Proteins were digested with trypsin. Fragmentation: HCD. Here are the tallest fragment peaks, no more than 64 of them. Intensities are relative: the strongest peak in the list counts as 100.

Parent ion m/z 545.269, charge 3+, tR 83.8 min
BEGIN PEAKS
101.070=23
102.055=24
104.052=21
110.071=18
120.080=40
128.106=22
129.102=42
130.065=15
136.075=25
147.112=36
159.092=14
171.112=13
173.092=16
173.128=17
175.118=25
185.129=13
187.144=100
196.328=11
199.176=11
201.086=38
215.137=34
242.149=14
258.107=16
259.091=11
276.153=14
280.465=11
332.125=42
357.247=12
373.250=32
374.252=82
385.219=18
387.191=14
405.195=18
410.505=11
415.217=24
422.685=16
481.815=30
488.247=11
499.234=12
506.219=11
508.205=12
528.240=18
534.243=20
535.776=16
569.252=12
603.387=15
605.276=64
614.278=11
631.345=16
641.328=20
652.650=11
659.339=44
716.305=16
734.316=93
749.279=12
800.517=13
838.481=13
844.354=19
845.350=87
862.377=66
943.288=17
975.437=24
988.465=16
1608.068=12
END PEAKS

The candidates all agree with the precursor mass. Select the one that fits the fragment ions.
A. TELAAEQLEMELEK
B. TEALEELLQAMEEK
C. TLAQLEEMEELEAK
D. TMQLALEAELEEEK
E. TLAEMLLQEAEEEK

E, i.e. TLAEMLLQEAEEEK. How many b and y ions does each candidate match? 3 for A, 4 for B, 2 for C, 4 for D and 10 for E.

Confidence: secure, 99%
Annotated peaks:
147.11 → y1
276.15 → y2
405.20 → y3
534.24 → y4
605.28 → y5
734.32 → y6
862.38 → y7
215.14 → b2
415.22 → b4
659.34 → b6
129.10 → y1-H2O
387.19 → y3-H2O
716.31 → y6-H2O
844.35 → y7-H2O
845.35 → y7-NH3
422.69 → y7-H2O++
535.78 → y9-H2O++
528.24 → b5-H2O
641.33 → b6-H2O
187.14 → a2
631.35 → a6
173.09 → AE-CO internal
185.13 → LA internal
201.09 → AE internal
242.15 → LQ internal
258.11 → QE internal
259.09 → EE internal
332.13 → AEM internal
101.07 → Q immonium
102.06 → E immonium
104.05 → M immonium